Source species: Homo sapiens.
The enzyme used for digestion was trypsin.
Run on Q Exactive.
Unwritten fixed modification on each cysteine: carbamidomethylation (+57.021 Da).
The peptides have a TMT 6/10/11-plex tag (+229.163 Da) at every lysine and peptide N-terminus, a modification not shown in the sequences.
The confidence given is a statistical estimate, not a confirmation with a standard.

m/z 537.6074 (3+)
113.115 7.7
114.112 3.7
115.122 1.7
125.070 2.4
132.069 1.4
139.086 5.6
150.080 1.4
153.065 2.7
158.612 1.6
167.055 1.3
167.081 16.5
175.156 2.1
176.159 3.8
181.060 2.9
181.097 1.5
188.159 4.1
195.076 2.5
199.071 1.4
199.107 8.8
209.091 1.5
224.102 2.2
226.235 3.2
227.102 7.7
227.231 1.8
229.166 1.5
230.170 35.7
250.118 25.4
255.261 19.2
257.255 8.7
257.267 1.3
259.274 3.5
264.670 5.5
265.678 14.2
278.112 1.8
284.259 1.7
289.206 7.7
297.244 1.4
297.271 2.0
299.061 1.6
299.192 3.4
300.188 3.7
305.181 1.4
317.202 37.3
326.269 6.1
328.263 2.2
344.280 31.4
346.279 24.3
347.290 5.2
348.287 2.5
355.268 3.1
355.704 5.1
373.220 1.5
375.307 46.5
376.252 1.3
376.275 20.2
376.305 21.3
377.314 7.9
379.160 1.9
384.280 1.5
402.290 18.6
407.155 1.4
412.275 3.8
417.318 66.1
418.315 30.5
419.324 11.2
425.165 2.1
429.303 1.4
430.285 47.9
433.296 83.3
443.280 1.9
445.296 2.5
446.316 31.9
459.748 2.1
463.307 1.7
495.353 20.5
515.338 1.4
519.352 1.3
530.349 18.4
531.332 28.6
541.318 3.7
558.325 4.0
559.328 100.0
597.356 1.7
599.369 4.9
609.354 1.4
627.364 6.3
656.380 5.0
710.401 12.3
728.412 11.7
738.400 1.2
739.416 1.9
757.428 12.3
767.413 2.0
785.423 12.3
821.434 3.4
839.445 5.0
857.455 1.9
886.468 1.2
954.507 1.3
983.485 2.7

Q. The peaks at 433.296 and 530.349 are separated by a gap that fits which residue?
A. The separation is 97.053, consistent with proline (P) at residue mass 97.053.

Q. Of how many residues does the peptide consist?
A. The peptide has 10 residues.

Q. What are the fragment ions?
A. y1 +K at 376.275, y2 +G at 433.296, y3 +P at 530.349, y3^2+ at 265.678, b1 +S at 317.202, b2 +L at 430.285, b3 +E at 559.328, b4 +P at 656.380, b5 +E at 785.423, y4-H3PO4 at 599.369, y4-H3PO4^2+ at 300.188, y5-H3PO4 at 728.412, y6-H3PO4 at 857.455, y7-H3PO4 at 954.507, b2-H2O at 412.275, b3-H2O at 541.318, b5-H2O at 767.413, b7-H3PO4 at 983.485, a1 at 289.206, a2 at 402.290, a3 at 531.332, a5 at 757.428, int EP-CO at 199.107, int EP-H2O at 209.091, int EP at 227.102, whole tag at 230.170

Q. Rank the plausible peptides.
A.
1. SLEPEES[Phospho]PGK	0.99